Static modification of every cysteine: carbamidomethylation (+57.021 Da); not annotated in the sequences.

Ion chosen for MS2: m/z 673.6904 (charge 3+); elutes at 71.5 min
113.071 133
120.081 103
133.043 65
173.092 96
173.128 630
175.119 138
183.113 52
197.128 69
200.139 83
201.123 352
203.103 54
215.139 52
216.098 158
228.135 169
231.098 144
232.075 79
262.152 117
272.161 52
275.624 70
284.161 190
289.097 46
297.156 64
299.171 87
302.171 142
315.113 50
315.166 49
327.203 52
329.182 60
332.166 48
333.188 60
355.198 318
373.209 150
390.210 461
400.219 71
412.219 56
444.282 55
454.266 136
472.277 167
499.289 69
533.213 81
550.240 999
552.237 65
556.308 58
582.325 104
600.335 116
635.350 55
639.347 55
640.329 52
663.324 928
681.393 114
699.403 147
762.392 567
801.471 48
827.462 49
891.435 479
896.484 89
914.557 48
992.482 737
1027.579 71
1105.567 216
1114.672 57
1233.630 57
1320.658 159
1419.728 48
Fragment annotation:
* 175.119 = y1 +R
* 262.152 = y2 +S
* 333.188 = y3 +A
* 390.210 = y4 +G
* 550.240 = y5 +C
* 275.624 = y5(2+)
* 663.324 = y6 +L
* 332.166 = y6(2+)
* 762.392 = y7 +V
* 891.435 = y8 +E
* 992.482 = y9 +T
* 1105.567 = y10 +I
* 1233.630 = y11 +Q
* 1320.658 = y12 +S
* 1419.728 = y13 +V
* 201.123 = b2 +SL
* 302.171 = b3 +T
* 373.209 = b4 +A
* 472.277 = b5 +V
* 600.335 = b6 +Q
* 699.403 = b7 +V
* 1027.579 = b10 +SQI
* 533.213 = y5-NH3
* 183.113 = b2-H2O
* 284.161 = b3-H2O
* 355.198 = b4-H2O
* 454.266 = b5-H2O
* 582.325 = b6-H2O
* 681.393 = b7-H2O
* 896.484 = b9-H2O
* 173.128 = a2
* 444.282 = a5
* 173.092 = int TA
* 197.128 = int LT-H2O
* 200.139 = int VQ-CO
* 203.103 = int TE-CO
* 215.139 = int LT
* 216.098 = int SQ
* 228.135 = int VQ
* 231.098 = int TE
* 272.161 = int TAV
* 289.097 = int CGA
* 297.156 = int QVS-H2O
* 299.171 = int AVQ
* 315.166 = int QVS
* 327.203 = int VQV
* 329.182 = int SQI
* 400.219 = int TAVQ
* 133.043 = C(cam) immonium
Top hit: SLTAVQVSQITEVLCGASR
Confidence: 99%
Could also be: none in contention
Formula: C84H147N25O30S
Calculated mass: 2018.0466 Da
Precursor mass error: +1.4 ppm
From protein: Pantothenate synthetase (panC, A0A857DFI1)
Order not fixed by the main ion series: S1-L2

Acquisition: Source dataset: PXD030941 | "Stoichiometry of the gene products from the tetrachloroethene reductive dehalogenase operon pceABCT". The origin of the sample is Dehalobacter restrictus. The sample was digested using trypsin. The measurements used Orbitrap Exploris 480 as the mass spectrometer and HCD for fragmentation.